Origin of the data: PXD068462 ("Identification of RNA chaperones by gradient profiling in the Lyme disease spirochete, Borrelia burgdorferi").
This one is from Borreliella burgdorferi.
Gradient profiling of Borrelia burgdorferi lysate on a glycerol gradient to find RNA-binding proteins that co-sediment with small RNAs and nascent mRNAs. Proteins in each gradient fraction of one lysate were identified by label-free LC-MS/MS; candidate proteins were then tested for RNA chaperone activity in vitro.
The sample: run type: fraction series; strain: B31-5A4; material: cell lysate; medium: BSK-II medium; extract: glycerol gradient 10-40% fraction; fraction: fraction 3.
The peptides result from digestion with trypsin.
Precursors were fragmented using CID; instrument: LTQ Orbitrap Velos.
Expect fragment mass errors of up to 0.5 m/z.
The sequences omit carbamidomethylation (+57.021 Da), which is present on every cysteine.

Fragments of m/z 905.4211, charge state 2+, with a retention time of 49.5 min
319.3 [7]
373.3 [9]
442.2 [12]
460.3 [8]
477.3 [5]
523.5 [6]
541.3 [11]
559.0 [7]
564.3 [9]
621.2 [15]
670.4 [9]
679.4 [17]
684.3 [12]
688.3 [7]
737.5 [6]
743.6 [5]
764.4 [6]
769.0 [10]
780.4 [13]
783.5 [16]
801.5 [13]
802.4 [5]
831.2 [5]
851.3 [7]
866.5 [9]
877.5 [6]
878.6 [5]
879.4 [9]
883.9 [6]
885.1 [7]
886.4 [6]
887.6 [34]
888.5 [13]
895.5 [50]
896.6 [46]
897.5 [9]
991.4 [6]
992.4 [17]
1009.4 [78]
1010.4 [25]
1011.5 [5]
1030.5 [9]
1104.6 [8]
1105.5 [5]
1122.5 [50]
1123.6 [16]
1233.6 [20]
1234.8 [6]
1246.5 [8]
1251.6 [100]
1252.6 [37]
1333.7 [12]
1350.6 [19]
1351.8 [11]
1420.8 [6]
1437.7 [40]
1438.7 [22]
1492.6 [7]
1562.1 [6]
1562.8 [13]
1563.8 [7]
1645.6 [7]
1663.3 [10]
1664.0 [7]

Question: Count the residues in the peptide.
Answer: 18 residues long.

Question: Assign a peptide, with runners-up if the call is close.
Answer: SGEVSVELNDTDSSAATK
Assignment confidence: secure, 99%

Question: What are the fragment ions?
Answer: 319.3 = y3; 373.3 = b4 or y4-NH3; 442.2 = b5-H2O; 477.3 = y5; 541.3 = b6-H2O; 564.3 = y6; 670.4 = b7-H2O; 679.4 = y7; 688.3 = b7; 769.0 = y15²⁺; 780.4 = y8; 783.5 = b8-H2O; 801.5 = b8; 802.4 = b8 isotope; 877.5 = y9-H2O; 895.5 = y9; 991.4 = y10-H2O; 992.4 = y10-NH3; 1009.4 = y10; 1010.4 = y10 isotope; 1030.5 = b10; 1104.6 = y11-H2O; 1122.5 = y11; 1123.6 = y11 isotope; 1233.6 = y12-H2O; 1246.5 = b12; 1251.6 = y12; 1252.6 = y12 isotope; 1333.7 = b13 or y13-NH3; 1350.6 = y13; 1351.8 = y13 isotope; 1437.7 = y14; 1438.7 = y14 isotope; 1562.8 = b16; 1563.8 = b16 isotope; 1645.6 = b17-H2O

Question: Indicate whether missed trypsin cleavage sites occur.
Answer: Zero missed sites.

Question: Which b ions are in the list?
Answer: b7, b8, b10, b12 and b16.

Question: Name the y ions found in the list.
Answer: y3, y5, y6, y7, y8, y9, y10, y11, y12, y13, y14 and y15.